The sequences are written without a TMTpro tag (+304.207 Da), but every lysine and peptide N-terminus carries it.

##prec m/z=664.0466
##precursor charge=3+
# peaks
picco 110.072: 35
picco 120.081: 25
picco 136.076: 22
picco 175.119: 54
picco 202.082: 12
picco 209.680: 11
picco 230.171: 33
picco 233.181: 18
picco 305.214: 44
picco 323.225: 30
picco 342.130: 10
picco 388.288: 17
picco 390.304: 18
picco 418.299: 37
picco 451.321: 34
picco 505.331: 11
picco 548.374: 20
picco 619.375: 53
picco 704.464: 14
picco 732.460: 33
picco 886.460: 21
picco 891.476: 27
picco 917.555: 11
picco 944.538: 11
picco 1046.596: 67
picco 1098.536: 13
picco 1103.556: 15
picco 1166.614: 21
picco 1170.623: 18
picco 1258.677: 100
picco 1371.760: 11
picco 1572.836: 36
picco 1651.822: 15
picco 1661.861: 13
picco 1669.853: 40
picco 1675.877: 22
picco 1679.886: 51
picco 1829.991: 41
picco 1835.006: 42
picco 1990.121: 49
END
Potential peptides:
1. ISNIPDEYFKR: 99%
PTMs: only the fixed ones; Error: -0.0 ppm; Intensity explained: 54%; Bond coverage: 7 of 10; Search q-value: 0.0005; Source protein: Lumican (LUM, P51884); Residues: 217-227; Species: Homo sapiens; Neutral mass: 1989.118 Da; Residues the ladder does not order: P5-D6, Y8-K10
Fragment ions: y7+ = 1258.677 | y5+ = 1046.596 | y1+ = 175.119 | b3+ = 619.375 | p+ = 1990.121 | intact tag = 305.214 | b1+ = 418.299 | y10+ = 1572.836 | b4+ = 732.460 | imm. F = 120.081 | imm. Y = 136.076 | a1+ = 390.304 | a4+ = 704.464 | int SN = 202.082 | y4+ = 917.555 | b6+ = 944.538 | b2+ = 505.331 | y8+ = 1371.760 | int PDE = 342.130

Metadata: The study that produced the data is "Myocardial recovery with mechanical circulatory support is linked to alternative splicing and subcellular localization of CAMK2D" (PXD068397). The sample material stems from Homo sapiens. Protein digestion was performed with trypsin. Recorded on Q Exactive HF-X. Processing: isotope clusters collapsed and converted to charge 1; other peaks left as measured.